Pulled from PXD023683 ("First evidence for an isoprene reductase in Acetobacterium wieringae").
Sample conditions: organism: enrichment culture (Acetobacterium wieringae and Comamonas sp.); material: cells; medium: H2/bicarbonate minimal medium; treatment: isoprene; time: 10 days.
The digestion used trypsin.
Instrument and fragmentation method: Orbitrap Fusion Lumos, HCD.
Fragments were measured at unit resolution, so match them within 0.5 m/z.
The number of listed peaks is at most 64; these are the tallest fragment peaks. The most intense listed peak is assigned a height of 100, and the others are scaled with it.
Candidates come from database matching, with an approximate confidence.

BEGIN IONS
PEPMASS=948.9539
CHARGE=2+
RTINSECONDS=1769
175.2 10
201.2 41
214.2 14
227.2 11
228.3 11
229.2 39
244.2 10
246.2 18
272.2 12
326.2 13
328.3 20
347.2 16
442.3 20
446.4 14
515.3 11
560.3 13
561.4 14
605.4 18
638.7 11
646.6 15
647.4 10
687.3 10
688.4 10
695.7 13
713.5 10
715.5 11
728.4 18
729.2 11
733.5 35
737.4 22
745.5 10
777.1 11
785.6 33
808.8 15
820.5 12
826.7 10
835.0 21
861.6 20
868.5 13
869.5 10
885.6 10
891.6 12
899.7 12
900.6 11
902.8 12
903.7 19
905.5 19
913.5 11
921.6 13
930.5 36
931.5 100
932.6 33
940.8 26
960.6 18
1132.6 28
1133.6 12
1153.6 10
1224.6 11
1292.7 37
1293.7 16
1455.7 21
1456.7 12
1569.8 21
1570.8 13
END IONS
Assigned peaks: 246.2 = y2 | 347.2 = y3 | 446.4 = y4 | 561.4 = y5 | 733.5 = y7 | 861.6 = y8 | 960.6 = y9 | 1132.6 = y11 | 1292.7 = y12 | 1455.7 = y13 | 728.4 = y13++ | 1569.8 = y14 | 785.6 = y14++ | 835.0 = y15++ | 891.6 = y16++ | 229.2 = b2 | 328.3 = b3 | 442.3 = b4 | 605.4 = b5 | 228.3 = y2-H2O | 715.5 = y7-H2O | 201.2 = a2 | 737.4 = a6 | 1133.6 = y11 M+1 | 1293.7 = y12 M+1 | 1456.7 = y13 M+1 | 1570.8 = y14 M+1
Sequence: DIVNYC[Carbamidomethyl]GDVKGDDVTVK, confident, 99%
PTMs: carbamidomethylation on C6 | Calculated monoisotopic mass: 1895.8935 Da | Precursor error: -0.1 ppm | Matched intensity: 49% | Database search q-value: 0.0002 | Residues the ladder does not order: G7-D8, G11-D12, V16-K17